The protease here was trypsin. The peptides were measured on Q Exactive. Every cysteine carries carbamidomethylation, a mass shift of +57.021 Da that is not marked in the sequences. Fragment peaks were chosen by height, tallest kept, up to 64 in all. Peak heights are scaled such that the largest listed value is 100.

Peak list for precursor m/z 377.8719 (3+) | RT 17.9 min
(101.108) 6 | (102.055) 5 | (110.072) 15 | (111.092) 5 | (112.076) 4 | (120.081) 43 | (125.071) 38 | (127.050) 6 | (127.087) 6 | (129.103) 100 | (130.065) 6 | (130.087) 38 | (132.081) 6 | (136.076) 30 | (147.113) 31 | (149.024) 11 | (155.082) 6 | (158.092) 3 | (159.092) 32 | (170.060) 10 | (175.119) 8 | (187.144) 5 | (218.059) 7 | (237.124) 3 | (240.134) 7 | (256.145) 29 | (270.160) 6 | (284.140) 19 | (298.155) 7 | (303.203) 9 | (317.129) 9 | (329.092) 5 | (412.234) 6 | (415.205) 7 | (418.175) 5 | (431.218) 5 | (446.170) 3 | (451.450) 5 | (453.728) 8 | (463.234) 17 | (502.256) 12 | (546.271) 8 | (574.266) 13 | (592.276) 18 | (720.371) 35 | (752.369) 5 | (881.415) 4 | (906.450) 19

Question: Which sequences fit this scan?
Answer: KPWKECGVK (99%)

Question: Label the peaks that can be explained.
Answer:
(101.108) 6 a1 | (102.055) 5 E immonium | (110.072) 15 ? | (111.092) 5 ? | (112.076) 4 ? | (120.081) 43 ? | (125.071) 38 ? | (127.050) 6 ? | (127.087) 6 ? | (129.103) 100 y1-H2O | (130.065) 6 ? | (130.087) 38 y1-NH3 | (132.081) 6 ? | (136.076) 30 ? | (147.113) 31 y1 | (149.024) 11 ? | (155.082) 6 ? | (158.092) 3 ? | (159.092) 32 W immonium | (170.060) 10 ? | (175.119) 8 ? | (187.144) 5 ? | (218.059) 7 ? | (237.124) 3 ? | (240.134) 7 ? | (256.145) 29 ? | (270.160) 6 ? | (284.140) 19 ? | (298.155) 7 ? | (303.203) 9 y3 | (317.129) 9 int CGV | (329.092) 5 ? | (412.234) 6 b3 | (415.205) 7 b6^2+ | (418.175) 5 int KEC | (431.218) 5 ? | (446.170) 3 int ECGV | (451.450) 5 ? | (453.728) 8 y7^2+ | (463.234) 17 y4 | (502.256) 12 y8^2+ | (546.271) 8 ? | (574.266) 13 y5-H2O | (592.276) 18 y5 | (720.371) 35 y6 | (752.369) 5 ? | (881.415) 4 ? | (906.450) 19 y7